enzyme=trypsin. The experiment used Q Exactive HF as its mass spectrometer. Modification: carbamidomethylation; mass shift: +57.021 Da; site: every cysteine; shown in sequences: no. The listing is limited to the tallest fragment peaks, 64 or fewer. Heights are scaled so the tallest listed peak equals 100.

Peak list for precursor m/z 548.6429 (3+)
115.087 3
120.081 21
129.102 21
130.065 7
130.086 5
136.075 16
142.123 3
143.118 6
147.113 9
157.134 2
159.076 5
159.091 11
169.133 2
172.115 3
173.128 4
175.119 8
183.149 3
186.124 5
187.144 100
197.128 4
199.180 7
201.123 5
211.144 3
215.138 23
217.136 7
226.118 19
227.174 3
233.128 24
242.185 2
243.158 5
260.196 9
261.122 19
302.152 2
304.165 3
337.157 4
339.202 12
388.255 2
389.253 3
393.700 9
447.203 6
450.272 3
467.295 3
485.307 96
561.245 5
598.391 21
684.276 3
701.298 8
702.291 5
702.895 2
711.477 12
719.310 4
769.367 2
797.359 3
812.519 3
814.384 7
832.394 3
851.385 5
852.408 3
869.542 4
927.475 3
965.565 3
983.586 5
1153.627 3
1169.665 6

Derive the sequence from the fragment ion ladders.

A neutral mass of 1642.907 Da follows from the precursor at m/z 548.6429 with charge 3+.

y series | from C-terminus | start H2O + H+ (19.018):
y1 147.113: +128.095 = K
y2 260.196: +113.083 = L/I
y3 388.255: +128.059 = Q
y4 485.307: +97.052 = P
y5 598.391: +113.084 = L/I
y6 711.477: +113.086 = L/I
y7 812.519: +101.042 = T
y8 869.542: +57.023 = G
y9 983.586: +114.044 = N
y10 1169.665: +186.079 = W
Intact peptide (MH+) less the final y ion: 474.25 = a gap, not read here

From a start of one proton (1.007), the b ions read from the N-terminal end:
b2 215.138: +214.131 = a gap that could be L/I + T
b ion 832.394: +617.256 = a gap, not read here

From b 215.138, y 1169.665 and the neutral mass: 260.12 = a gap that could be L/I + M(+15.99), or P + Y

What the steps support is <gap 214.131><gap 260.12>WNGTLLPQLK; they leave the rest open. I and L are not distinguished.

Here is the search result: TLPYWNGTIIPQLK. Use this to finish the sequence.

- TL: calculated 214.132, observed 214.131
- PY: calculated 260.116, observed 260.12
Whole peptide: calculated 1642.908 Da, measured 1642.907.

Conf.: 99%
Peak labels: y1-H2O 129.102; y1-NH3 130.086; Y immonium 136.075; y1 147.113; int GT 159.076; W immonium 159.091; int LP-CO 183.149; a2 187.144; b2-H2O 197.128; int II-CO 199.180; int LP 211.144; b2 215.138; int PQ 226.118; int II 227.174; int PY-CO 233.128; y2-H2O 242.185; y4²⁺ 243.158; y2 260.196; int PY 261.122; int IPQ 339.202; y3 388.255; int PYW 447.203; y4-H2O 467.295; y4 485.307; int PYWN 561.245; y5 598.391; y6 711.477; int PYWNGT 719.310; y7 812.519; b7-H2O 814.384; b7 832.394; y8 869.542; y9 983.586; y10 1169.665